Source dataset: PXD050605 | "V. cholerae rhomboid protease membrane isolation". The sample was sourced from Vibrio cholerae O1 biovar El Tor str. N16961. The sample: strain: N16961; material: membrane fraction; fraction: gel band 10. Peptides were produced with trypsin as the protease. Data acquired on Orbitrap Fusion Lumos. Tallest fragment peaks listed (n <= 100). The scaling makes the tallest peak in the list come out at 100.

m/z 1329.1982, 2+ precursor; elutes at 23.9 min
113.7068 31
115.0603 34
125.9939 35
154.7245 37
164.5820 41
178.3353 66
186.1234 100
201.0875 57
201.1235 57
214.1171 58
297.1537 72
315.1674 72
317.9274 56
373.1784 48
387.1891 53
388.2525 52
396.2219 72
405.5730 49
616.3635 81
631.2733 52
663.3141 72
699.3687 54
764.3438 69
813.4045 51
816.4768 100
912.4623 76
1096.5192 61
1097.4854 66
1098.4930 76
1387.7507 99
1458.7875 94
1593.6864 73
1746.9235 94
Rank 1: NVTVADVNVSTVAGSQEAVSILDGALK
Certainty: very likely, 90%
Alternative assignments: -
Modifications: none; Molecular formula: C113H193N31O42; Monoisotopic mass: 2656.3919 Da; Share of listed intensity explained: 52%; Protein match: Flagellin B (flaB, P0C6C4); Location: 272-298; Protein's organism: Vibrio cholerae; Neutral mass: 2656.382 Da; Order not fixed by the main ion series: N1-V2, V4-V7, S10-V12, G14-V19, S20-I21, L22-D23, G24-K27
Assigned peaks:
a2	186.1234
y8	816.4768
y14	1387.7507
y15	1458.7875
y6	616.3635
b9	912.4623
b3-H2O	297.1537
b4-H2O	396.2219
b3	315.1674
b2	214.1171
internal VT	201.1235
internal EA	201.0875
b7	699.3687
y4	388.2525
b8	813.4045